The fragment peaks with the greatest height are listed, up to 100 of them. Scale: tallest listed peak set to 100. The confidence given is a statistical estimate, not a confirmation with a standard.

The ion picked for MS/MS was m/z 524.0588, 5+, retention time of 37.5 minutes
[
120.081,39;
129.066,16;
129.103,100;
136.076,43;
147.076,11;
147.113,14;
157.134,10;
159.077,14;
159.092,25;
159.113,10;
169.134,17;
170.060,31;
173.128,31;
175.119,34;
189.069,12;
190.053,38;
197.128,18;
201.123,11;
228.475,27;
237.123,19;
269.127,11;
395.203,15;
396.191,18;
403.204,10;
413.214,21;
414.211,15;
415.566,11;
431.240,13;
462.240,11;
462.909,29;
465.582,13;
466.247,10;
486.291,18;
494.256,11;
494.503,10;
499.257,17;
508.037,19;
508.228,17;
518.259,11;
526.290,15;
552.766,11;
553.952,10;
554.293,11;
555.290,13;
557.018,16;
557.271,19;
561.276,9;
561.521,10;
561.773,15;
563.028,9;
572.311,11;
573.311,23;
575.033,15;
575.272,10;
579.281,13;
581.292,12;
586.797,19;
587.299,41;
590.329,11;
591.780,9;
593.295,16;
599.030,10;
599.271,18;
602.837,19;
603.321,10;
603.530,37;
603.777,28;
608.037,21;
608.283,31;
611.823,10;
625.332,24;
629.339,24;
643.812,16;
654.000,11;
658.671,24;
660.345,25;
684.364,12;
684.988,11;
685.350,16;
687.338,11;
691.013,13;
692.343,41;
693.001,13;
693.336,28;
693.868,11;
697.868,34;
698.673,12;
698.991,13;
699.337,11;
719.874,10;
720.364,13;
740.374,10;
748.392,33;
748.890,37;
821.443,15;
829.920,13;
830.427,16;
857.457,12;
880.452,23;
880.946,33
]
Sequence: MGVSPGNPVDSHAYPHIQNSKQPR
How sure: 90%
Other contenders: none close
Share of listed intensity explained: 10%
Source protein: BCL-6 corepressor (BCOR, Q6W2J9)
Location: 291-314
Taxon: Homo sapiens
Observed mass: 2615.258 Da
Peak assignments: 136.076: imm. Y | 175.119: y1 | 189.069: b2 | 593.295: y15+++ | 602.837: y10++ | 658.671: y17+++ | 684.364: y11++ | 719.874: y12++ | 857.457: y7

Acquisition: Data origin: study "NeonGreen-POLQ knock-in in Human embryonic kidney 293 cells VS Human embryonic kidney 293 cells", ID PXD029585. The sample under study is from Homo sapiens. The sample: strain: HEK-293T; material: nuclear extract; extract: mNeonGreen-Trap immunoprecipitation. Enzyme: trypsin. The peptide ions were fragmented by HCD; the mass spectrometer was Orbitrap Exploris 480.